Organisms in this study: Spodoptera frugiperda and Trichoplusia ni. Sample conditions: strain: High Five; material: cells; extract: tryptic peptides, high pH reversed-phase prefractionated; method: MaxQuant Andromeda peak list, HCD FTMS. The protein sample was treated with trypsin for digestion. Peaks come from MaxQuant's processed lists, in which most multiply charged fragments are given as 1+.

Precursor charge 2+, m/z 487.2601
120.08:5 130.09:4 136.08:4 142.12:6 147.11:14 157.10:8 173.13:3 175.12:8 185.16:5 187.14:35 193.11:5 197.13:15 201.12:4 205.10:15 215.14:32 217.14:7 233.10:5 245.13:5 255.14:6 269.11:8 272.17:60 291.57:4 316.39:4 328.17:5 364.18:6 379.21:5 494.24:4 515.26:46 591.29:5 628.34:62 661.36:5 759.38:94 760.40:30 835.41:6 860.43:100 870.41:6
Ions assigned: y1 = 175.12, y2 = 272.17, y4 = 515.26, y5 = 628.34, y6 = 759.38, y7 = 860.43, b2 = 215.14, y2-NH3 = 255.14, b2-H2O = 197.13, b3-H2O = 328.17, a2 = 187.14, int(TM-CO) = 205.10, int(TM) = 233.10
ID: ITMLNEPR
Probability correct: 99%
Close rivals: none
Calculated mass: 972.5063 Da; Mass error: -0.6 ppm; Organism: Trichoplusia ni; Precursor neutral mass: 972.506 Da; Order not shown by the fragments: N5-E6